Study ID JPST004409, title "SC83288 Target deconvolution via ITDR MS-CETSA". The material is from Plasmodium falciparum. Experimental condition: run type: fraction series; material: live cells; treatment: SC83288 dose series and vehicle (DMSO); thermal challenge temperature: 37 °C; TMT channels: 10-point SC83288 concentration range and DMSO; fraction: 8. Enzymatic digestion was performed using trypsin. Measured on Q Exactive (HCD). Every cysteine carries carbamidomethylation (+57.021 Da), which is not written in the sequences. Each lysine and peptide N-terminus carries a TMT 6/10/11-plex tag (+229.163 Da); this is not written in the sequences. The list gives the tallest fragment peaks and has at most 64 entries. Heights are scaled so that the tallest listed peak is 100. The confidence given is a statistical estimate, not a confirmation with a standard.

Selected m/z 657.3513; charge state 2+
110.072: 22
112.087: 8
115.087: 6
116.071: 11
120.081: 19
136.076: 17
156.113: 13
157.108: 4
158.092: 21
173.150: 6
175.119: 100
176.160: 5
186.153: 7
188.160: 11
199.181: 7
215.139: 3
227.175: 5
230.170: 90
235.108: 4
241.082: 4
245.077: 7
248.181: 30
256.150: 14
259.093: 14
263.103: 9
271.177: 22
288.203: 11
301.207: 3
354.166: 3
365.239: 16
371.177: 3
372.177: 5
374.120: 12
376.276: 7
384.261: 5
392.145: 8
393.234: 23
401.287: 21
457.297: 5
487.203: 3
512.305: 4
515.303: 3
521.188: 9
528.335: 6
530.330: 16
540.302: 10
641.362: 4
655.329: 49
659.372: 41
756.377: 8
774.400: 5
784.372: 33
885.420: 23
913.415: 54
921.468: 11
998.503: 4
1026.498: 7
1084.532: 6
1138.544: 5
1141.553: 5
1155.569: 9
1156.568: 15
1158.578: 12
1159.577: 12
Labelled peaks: 175.119: y1 | 288.203: y2 | 401.287: y3 | 530.330: y4 | 659.372: y5 | 774.400: y6 | 921.468: y7 | 393.234: b1 | 540.302: b2 | 655.329: b3 | 784.372: b4 | 913.415: b5 | 1026.498: b6 | 157.108: y1-18 | 158.092: y1-17 | 271.177: y2-17 | 384.261: y3-17 | 641.362: y5-18 | 365.239: a1 | 512.305: a2 | 756.377: a4 | 885.420: a5 | 998.503: a6 | 199.181: int. IL-28 | 227.175: int. IL | 235.108: int. FD-28 | 241.082: int. EE-18 | 245.077: int. DE | 259.093: int. EE | 263.103: int. FD | 354.166: int. EEI-18 | 372.177: int. EEI | 374.120: int. DEE | 392.145: int. FDE | 487.203: int. DEEI | 521.188: int. FDEE | 112.087: imm R-17 | 120.081: imm F | 136.076: imm Y | 230.170: whole tag
Rank 1: YFDEEILR
Assignment confidence: 99%
Mods: only the fixed ones; Chemical formula: C58[13C]4H93N12[15N]O18; Calculated monoisotopic mass: 1312.6866 Da; Cleavages seen: 7 of 7; Protein match: HSP20-like chaperone, putative (PF3D7_0314000, C0H473); Species: Plasmodium falciparum